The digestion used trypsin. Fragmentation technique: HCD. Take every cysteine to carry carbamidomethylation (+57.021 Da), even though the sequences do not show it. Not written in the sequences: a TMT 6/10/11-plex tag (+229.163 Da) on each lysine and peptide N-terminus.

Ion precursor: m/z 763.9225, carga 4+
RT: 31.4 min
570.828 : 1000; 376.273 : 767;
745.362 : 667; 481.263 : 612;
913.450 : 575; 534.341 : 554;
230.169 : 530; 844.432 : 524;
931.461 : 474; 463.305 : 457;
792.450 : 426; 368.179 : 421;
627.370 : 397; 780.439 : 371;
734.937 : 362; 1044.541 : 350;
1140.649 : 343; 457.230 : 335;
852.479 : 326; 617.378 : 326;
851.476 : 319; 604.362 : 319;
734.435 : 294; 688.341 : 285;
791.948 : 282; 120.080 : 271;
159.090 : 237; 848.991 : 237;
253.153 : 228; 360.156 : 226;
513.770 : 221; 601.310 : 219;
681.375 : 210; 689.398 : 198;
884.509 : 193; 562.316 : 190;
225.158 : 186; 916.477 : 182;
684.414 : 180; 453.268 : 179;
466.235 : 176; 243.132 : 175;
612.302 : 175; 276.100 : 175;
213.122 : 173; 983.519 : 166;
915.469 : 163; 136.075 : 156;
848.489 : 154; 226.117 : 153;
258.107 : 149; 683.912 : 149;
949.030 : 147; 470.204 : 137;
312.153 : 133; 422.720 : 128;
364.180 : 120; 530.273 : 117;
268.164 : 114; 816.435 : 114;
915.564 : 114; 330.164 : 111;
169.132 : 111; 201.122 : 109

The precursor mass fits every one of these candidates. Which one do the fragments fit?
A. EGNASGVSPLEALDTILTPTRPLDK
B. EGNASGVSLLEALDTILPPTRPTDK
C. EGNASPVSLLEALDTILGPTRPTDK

Answer: B, EGNASGVSLLEALDTILPPTRPTDK.

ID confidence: 0.99
Peak identities:
- y1, 376.273
- y4, 689.398
- y8, 1140.649
- y8++, 570.828
- y9++, 627.370
- y10++, 683.912
- y11++, 734.435
- y12++, 791.948
- y13++, 848.489
- b3, 530.273
- b4, 601.310
- b5, 688.341
- b6, 745.362
- b7, 844.432
- b8, 931.461
- b9, 1044.541
- y8-NH3++, 562.316
- b8-H2O, 913.450
- a7, 816.435
- int(LDT-H2O), 312.153
- int(LDT), 330.164
- cleaved tag, 230.169
- y10++ M+1, 684.414
- y11++ M+1, 734.937
- y12++ M+1, 792.450
- y13++ M+1, 848.991